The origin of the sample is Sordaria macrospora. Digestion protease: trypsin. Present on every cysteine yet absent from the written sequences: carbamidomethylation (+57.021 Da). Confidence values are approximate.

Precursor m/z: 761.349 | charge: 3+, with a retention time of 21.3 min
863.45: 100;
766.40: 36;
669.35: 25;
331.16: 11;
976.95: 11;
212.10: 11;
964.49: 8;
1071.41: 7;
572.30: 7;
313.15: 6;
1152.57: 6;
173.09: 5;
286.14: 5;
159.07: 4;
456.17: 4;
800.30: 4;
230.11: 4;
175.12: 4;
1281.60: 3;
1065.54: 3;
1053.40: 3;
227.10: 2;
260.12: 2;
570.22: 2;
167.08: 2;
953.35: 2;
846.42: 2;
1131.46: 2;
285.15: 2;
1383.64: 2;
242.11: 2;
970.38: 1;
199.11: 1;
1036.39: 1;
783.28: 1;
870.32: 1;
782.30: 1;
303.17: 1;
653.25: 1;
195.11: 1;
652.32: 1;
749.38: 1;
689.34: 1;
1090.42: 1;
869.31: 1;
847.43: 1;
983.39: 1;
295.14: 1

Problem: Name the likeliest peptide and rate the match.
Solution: ASATPENDNTESTTPPPPYHR, near certain

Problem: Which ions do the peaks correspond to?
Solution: 863.45 is y7 | 766.40 is y6 | 669.35 is y5 | 331.16 is b4 | 212.10 is b3-H2O | 964.49 is y8 | 572.30 is y4 | 313.15 is b4-H2O | 1152.57 is y10 | 173.09 is internal AT | 159.07 is b2 | 456.17 is internal PEND | 230.11 is b3 | 175.12 is y1 | 1281.60 is y11 | 1065.54 is y9 | 227.10 is internal PE | 260.12 is internal SAT | 570.22 is internal PENDN | 846.42 is y7-NH3 | 242.11 is internal SAT-H2O | 199.11 is internal TP | 303.17 is a4 | 195.11 is internal PP | 652.32 is y5-NH3 | 749.38 is y6-NH3 | 983.39 is b10-H2O

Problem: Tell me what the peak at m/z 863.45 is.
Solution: The m/z 863.45 peak is y7, meaning the last 7 residues (PPPPYHR), charge 1+.